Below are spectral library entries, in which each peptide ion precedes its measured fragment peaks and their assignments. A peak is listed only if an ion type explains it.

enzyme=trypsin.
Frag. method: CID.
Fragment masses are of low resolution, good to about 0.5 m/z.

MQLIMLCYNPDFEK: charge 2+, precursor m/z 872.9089
589.29; 40% = a5
635.20; 54% = y5
730.23; 32% = b6
749.09; 72% = y6
912.23; 45% = y7
1015.33; 100% = y8
1110.40; 44% = b9
1128.37; 62% = y9
1259.39; 83% = y10
1260.35; 62% = y10 13C
1372.48; 31% = y11
1485.51; 37% = y12
Reliability: very high